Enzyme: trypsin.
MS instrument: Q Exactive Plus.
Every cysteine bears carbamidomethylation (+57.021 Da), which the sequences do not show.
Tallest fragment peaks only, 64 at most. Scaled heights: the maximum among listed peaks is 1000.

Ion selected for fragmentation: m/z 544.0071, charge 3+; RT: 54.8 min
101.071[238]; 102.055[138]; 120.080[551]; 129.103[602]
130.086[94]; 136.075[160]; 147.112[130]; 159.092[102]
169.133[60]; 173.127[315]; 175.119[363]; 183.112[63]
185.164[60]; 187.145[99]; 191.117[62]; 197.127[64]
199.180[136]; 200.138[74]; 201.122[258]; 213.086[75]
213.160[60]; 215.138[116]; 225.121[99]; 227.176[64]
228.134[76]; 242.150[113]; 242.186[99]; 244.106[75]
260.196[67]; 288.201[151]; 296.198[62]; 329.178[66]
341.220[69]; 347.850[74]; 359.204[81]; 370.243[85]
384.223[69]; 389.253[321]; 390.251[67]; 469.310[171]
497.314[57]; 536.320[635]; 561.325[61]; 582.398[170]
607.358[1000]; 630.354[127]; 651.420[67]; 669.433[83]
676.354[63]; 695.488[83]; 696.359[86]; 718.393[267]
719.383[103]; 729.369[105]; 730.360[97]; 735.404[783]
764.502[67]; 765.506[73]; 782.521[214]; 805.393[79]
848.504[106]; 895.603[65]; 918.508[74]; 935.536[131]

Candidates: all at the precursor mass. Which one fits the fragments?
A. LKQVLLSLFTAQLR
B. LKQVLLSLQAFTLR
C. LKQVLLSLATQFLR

B, that is, LKQVLLSLQAFTLR. Number of matched b and y ions: 12 for A, 15 for B and 12 for C.

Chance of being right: 99%
Fragment annotation: 101.071 = immonium Q; 120.080 = immonium F; 173.127 = int LS-CO; 175.119 = y1; 183.112 = int LS-H2O; 185.164 = int VL-CO; 187.145 = int TL-CO; 197.127 = int TL-H2O; 199.180 = int LL-CO; 200.138 = int QV-CO; 201.122 = int LS; 213.160 = int VL; 215.138 = int TL; 227.176 = int LL; 228.134 = int QV; 242.150 = int LQ; 242.186 = b2; 288.201 = y2; 341.220 = int QVL; 359.204 = y6-H2O++; 370.243 = b3; 389.253 = y3; 469.310 = b4; 536.320 = y4; 582.398 = b5; 607.358 = y5; 695.488 = b6; 718.393 = y6-NH3; 735.404 = y6; 764.502 = b7-H2O; 782.521 = b7; 848.504 = y7; 895.603 = b8; 918.508 = y8-NH3; 935.536 = y8